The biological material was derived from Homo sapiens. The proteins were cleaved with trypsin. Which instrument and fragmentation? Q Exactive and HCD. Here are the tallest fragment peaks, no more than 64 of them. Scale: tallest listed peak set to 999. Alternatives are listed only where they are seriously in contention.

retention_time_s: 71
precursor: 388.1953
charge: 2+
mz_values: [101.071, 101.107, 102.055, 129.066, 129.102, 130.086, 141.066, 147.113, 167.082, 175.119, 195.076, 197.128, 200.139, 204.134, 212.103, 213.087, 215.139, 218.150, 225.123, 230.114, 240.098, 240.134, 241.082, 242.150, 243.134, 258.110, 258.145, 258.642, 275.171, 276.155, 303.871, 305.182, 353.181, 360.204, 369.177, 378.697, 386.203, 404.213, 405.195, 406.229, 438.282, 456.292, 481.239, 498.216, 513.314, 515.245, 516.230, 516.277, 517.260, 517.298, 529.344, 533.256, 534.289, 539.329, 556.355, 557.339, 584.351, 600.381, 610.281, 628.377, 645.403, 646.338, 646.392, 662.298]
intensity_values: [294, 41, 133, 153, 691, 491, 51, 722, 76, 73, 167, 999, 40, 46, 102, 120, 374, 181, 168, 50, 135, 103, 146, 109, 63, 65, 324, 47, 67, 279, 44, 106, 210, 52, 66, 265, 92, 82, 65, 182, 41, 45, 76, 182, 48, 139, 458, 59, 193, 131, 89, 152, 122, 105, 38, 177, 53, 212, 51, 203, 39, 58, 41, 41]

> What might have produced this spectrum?
EIAGEEK - 95%

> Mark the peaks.
101.107 -> imm. K | 102.055 -> a1+ | 129.102 -> y1-H2O+ | 130.086 -> y1-NH3+ | 147.113 -> y1+ | 215.139 -> a2+ | 225.123 -> b2-H2O+ | 240.098 -> int. AGE-H2O | 242.150 -> int. IAG | 243.134 -> b2+ | 258.110 -> int. AGE | 258.145 -> y2-H2O+ | 276.155 -> y2+ | 353.181 -> b4-H2O+ | 405.195 -> y3+ | 515.245 -> y5-H2O+ | 516.230 -> y5-NH3+ | 533.256 -> y5+ | 646.338 -> y6+

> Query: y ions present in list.
y1, y2, y3, y5 and y6.

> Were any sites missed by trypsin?
Zero.